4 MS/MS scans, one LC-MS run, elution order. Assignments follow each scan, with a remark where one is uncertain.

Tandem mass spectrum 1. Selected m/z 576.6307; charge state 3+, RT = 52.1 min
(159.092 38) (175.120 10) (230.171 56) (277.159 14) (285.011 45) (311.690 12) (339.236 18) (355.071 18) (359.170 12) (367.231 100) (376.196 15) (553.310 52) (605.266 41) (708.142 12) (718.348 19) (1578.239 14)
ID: [TMT6plex]-HWPFNVINDNSR
Conf.: 99%
Chemical formula: C75[13C]4H115N22[15N]O21
Precursor error: -2.3 ppm
Observed mass: 1726.870 Da
What each peak is:
- 175.120: y1
- 376.196: y3
- 605.266: y5
- 718.348: y6
- 367.231: b1
- 553.310: b2
- 277.159: b2^2
- 359.170: y3-NH3
- 339.236: a1
- 159.092: imm. W
- 230.171: intact tag

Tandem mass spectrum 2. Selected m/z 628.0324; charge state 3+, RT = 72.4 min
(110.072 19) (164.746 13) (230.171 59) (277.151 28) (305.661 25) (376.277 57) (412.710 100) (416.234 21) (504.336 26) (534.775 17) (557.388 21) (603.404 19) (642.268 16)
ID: [TMT6plex]-ADHGVDILDLVQK[TMT6plex] isolated at M+1
Conf.: 99%
Chemical formula: C78[13C]8H143N19[15N]2O25
Observed mass: 1881.075 Da (M+1 peak)
What each peak is:
- 376.277: y1
- 504.336: y2
- 603.404: y3
- 416.234: b2
- 277.151: b3^2
- 305.661: b4^2
- 412.710: b6^2
- 110.072: imm. H
- 230.171: intact tag

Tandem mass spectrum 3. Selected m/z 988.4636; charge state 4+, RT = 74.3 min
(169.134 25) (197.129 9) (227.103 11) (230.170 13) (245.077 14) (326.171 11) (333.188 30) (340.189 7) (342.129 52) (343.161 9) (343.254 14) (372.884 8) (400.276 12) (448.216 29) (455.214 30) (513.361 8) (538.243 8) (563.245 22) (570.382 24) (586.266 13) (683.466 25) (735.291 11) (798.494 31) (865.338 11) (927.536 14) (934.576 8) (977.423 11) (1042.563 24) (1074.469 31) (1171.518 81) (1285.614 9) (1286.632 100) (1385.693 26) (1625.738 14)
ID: [TMT6plex]-LGLGIDEDEDVPVEEPSSAAAPEDIPPLEGDDDASR isolated at M+2
Conf.: 99%
Chemical formula: C164[13C]4H263N40[15N]O68
Observed mass: 3949.825 Da (M+2 peak)
What each peak is:
- 333.188: y3
- 448.216: y4
- 563.245: y5
- 735.291: y7
- 977.423: y9
- 1074.469: y10
- 1171.518: y11
- 586.266: y11^2
- 1625.738: y15
- 343.254: b1
- 400.276: b2
- 513.361: b3
- 570.382: b4
- 683.466: b5
- 798.494: b6
- 927.536: b7
- 1042.563: b8
- 1286.632: b10
- 1385.693: b11
- 169.134: int VP-CO
- 197.129: int VP
- 227.103: int EP
- 245.077: int DE
- 326.171: int PVE
- 340.189: int PLE
- 342.129: int PED
- 343.161: int PSSA
- 455.214: int PVEE
- 230.170: intact tag

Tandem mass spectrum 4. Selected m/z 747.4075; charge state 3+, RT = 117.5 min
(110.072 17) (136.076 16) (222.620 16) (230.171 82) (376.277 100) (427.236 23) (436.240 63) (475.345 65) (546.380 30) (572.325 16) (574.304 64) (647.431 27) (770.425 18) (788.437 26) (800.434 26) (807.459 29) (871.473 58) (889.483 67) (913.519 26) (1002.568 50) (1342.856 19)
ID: [TMT6plex]-GTGELTTLLN[Deamidated]AMC[Carbamidomethyl]TAVK[TMT6plex] isolated at M+1
Conf.: 55%
Also possible: [TMT6plex]-GTGELTTLLNAMC[Carbamidomethyl]TAVK[TMT6plex] isolated at M+2 - 35%
Observed mass: 2239.201 Da (M+1 peak)
What each peak is (top candidate):
- 376.277: y1
- 475.345: y2
- 546.380: y3
- 647.431: y4
- 807.459: y5
- 574.304: b4
- 788.437: b6
- 889.483: b7
- 1002.568: b8
- 770.425: b6-H2O
- 871.473: b7-H2O
- 230.171: intact tag

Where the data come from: Organism: Danio rerio. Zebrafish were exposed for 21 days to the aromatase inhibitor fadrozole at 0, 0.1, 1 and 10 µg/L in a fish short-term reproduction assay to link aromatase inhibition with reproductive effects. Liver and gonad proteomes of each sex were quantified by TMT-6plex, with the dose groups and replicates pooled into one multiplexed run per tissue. Sample details: material: testis; time: 21 days exposure. Proteins were cut into peptides with trypsin. The data come from Q Exactive.